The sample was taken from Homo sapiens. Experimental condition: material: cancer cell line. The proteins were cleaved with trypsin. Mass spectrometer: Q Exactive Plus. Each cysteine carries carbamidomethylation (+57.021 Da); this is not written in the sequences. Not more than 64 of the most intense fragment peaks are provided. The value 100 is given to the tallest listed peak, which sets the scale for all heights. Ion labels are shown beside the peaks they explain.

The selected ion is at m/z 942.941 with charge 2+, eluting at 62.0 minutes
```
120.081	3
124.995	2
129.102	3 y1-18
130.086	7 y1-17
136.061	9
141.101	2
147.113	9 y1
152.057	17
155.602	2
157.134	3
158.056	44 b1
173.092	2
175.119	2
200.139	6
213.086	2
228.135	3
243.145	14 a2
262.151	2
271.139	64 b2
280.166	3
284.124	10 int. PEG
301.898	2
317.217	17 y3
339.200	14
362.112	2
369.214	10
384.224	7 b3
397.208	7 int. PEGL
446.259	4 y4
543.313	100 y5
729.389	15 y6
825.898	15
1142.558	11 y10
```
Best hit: [+43.0058]-NLIDEDGNNQWPEGLK
How sure: 90%
Modified residues: carbamylation on the N-terminus | Matched intensity: 76% | Protein match: Importin-5 (IPO5, O00410) | Location: 119-134 | Organism: Homo sapiens | Order not shown by the fragments: D4-D6, G7-Q10, G14-L15